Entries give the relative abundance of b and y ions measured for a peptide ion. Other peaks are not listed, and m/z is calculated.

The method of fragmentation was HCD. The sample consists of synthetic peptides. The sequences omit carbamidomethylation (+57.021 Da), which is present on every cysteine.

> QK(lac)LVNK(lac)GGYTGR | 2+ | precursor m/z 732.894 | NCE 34
175.119, int 1000 = y1
329.182, int 481 = b2
333.188, int 161 = y3
428.250, int 152 = b6++
610.294, int 667 = y6
810.410, int 191 = y7
924.453, int 715 = y8
1023.522, int 448 = y9
1136.606, int 262 = y10

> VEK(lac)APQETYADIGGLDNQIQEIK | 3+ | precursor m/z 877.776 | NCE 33
147.113, int 371 = y1
229.118, int 138 = b2
260.197, int 203 = y2
363.195, int 29 = b6++
389.239, int 178 = y3
427.716, int 61 = b7++
429.234, int 634 = b3
478.240, int 78 = b8++
500.271, int 586 = b4
517.298, int 354 = y4
597.324, int 26 = b5
630.382, int 253 = y5
664.364, int 17 = y12++
709.346, int 26 = b12++
725.383, int 124 = b6
758.441, int 91 = y6
854.425, int 144 = b7
872.484, int 266 = y7
880.423, int 18 = b16++
937.444, int 215 = b17++
955.473, int 243 = b8
987.511, int 539 = y8
1001.474, int 12 = b18++
1058.016, int 24 = b19++
1066.529, int 22 = y19++
1100.595, int 96 = y9
1118.536, int 70 = b9
1157.616, int 323 = y10
1189.573, int 47 = b10
1214.638, int 1000 = y11
1304.600, int 137 = b11
1327.722, int 124 = y12
1417.685, int 29 = b12
1442.749, int 134 = y13
1513.786, int 98 = y14
1676.849, int 29 = y15

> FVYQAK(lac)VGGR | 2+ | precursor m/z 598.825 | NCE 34
175.119, int 84 = y1
232.140, int 28 = y2
247.144, int 265 = b2
289.162, int 182 = y3
330.195, int 6 = y6++
388.230, int 197 = y4
394.225, int 9 = y7++
410.207, int 32 = b3
475.756, int 27 = y8++
538.266, int 12 = b4
588.346, int 238 = y5
609.303, int 15 = b5
659.383, int 679 = y6
787.442, int 422 = y7
809.419, int 6 = b6
950.505, int 1000 = y8
1049.574, int 58 = y9

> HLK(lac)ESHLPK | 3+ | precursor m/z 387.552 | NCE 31
147.113, int 839 = y1
244.166, int 658 = y2
247.658, int 190 = y4++
251.150, int 347 = b2
290.658, int 42 = b4++
291.174, int 101 = y5++
334.174, int 48 = b5++
357.250, int 458 = y3
402.704, int 1000 = b6++
451.266, int 184 = b3
455.753, int 143 = y7++
459.246, int 400 = b7++
494.309, int 12 = y4
507.772, int 4 = b8++
512.295, int 60 = y8++
580.309, int 166 = b4
581.341, int 118 = y5
667.341, int 129 = b5
710.383, int 87 = y6
804.400, int 132 = b6
910.499, int 8 = y7
917.484, int 33 = b7

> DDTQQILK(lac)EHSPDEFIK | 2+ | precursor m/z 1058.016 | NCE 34
147.113, int 468 = y1
231.061, int 342 = b2
260.197, int 336 = y2
332.109, int 336 = b3
407.265, int 190 = y3
460.167, int 338 = b4
536.308, int 368 = y4
588.226, int 777 = b5
651.322, int 101 = y10++
651.335, int 101 = y5
701.310, int 468 = b6
707.864, int 103 = y11++
748.388, int 1000 = y6
814.394, int 141 = b7
835.420, int 715 = y7
942.989, int 140 = y15++
972.479, int 713 = y8
1101.521, int 485 = y9
1280.612, int 127 = b10
1301.637, int 724 = y10
1367.644, int 228 = b11
1414.721, int 866 = y11
1527.805, int 322 = y12
1579.724, int 94 = b13
1655.864, int 65 = y13
1708.766, int 95 = b14
1855.834, int 68 = b15

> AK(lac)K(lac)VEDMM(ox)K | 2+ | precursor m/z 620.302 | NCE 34
147.113, int 1000 = y1
272.160, int 173 = b2
294.148, int 75 = y2
425.189, int 35 = y3
472.277, int 95 = b3
540.216, int 42 = y4
584.783, int 24 = y8++
669.258, int 56 = y5
768.327, int 89 = y6
815.415, int 52 = b6
968.443, int 129 = y7

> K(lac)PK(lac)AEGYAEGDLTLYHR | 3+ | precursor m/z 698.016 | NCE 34
175.119, int 802 = y1
294.666, int 80 = y4++
298.176, int 277 = b2
312.178, int 261 = y2
345.190, int 53 = y5++
378.200, int 110 = b6++
401.732, int 63 = y6++
475.241, int 712 = y3
498.292, int 235 = b3
569.329, int 223 = b4
588.325, int 604 = y4
689.373, int 1000 = y5
755.393, int 604 = b6
802.457, int 455 = y6
917.484, int 195 = y7
918.457, int 549 = b7
946.463, int 82 = y16++
974.505, int 757 = y8
989.494, int 348 = b8
1103.548, int 398 = y9
1174.585, int 170 = y10
1290.585, int 355 = b11

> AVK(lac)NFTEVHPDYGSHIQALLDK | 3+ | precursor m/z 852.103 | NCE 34
147.113, int 219 = y1
171.113, int 254 = b2
262.140, int 287 = y2
371.229, int 385 = b3
375.224, int 267 = y3
485.272, int 64 = b4
488.308, int 171 = y4
559.345, int 191 = y5
622.835, int 86 = y11++
632.340, int 53 = b5
680.349, int 41 = y12++
687.404, int 230 = y6
728.875, int 237 = y13++
765.865, int 32 = b13++
797.405, int 197 = y14++
800.488, int 198 = y7
846.939, int 55 = y15++
911.460, int 107 = y16++
937.547, int 83 = y8
961.984, int 186 = y17++
998.482, int 38 = b17++
1024.579, int 68 = y9
1035.518, int 180 = y18++
1081.600, int 125 = y10
1092.540, int 224 = y19++
1098.558, int 117 = b9
1192.598, int 131 = y20++
1195.611, int 103 = b10
1244.663, int 183 = y11
1310.638, int 207 = b11
1359.690, int 100 = y12
1456.743, int 1000 = y13
1593.802, int 163 = y14

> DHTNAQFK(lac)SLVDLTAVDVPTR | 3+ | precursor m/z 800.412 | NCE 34
175.119, int 211 = y1
253.093, int 134 = b2
276.167, int 14 = y2
354.141, int 69 = b3
373.219, int 444 = y3
468.184, int 56 = b4
472.288, int 1000 = y4
507.736, int 97 = b8++
539.221, int 179 = b5
551.252, int 110 = b9++
587.315, int 340 = y5
657.328, int 21 = b11++
667.279, int 321 = b6
686.383, int 412 = y6
714.841, int 16 = b12++
757.420, int 472 = y7
814.348, int 356 = b7
821.907, int 21 = b14++
858.468, int 606 = y8
971.552, int 215 = y9
1014.464, int 263 = b8
1086.579, int 527 = y10
1101.496, int 219 = b9
1185.647, int 247 = y11
1214.580, int 123 = b10
1298.731, int 40 = y12
1313.648, int 66 = b11
1385.763, int 93 = y13
1428.675, int 109 = b12
1541.759, int 17 = b13

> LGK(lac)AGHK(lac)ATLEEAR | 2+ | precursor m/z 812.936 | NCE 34
171.113, int 48 = b2
175.119, int 358 = y1
246.156, int 457 = y2
371.229, int 540 = b3
375.199, int 180 = y3
395.209, int 86 = y7++
442.266, int 54 = b4
499.287, int 59 = b5
504.241, int 153 = y4
563.796, int 373 = y9++
592.307, int 203 = y10++
617.325, int 155 = y5
627.826, int 193 = y11++
636.346, int 314 = b6
718.373, int 383 = y6
727.884, int 383 = y12++
756.394, int 415 = y13++
789.410, int 1000 = y7
836.462, int 222 = b7
907.500, int 112 = b8
989.526, int 942 = y8
1126.585, int 467 = y9
1183.607, int 916 = y10
1250.674, int 79 = b11
1254.644, int 666 = y11
1379.717, int 134 = b12

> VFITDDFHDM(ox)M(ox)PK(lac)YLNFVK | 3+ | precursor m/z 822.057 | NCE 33
147.113, int 250 = y1
197.128, int 34 = y3++
246.181, int 183 = y2
247.144, int 1000 = b2
360.228, int 54 = b3
393.250, int 185 = y3
461.276, int 32 = b4
507.293, int 263 = y4
540.808, int 41 = y8++
620.377, int 160 = y5
745.357, int 24 = y11++
783.440, int 146 = y6
813.886, int 68 = y12++
841.365, int 18 = b13++
887.421, int 73 = y13++
944.934, int 36 = y14++
983.556, int 36 = y7
1002.448, int 56 = y15++
1052.971, int 175 = y16++
1080.609, int 373 = y8
1109.513, int 109 = y17++
1109.995, int 163 = b17++
1183.048, int 25 = y18++
1227.644, int 57 = y9
1374.680, int 31 = y10
1384.555, int 26 = b11
1489.707, int 58 = y11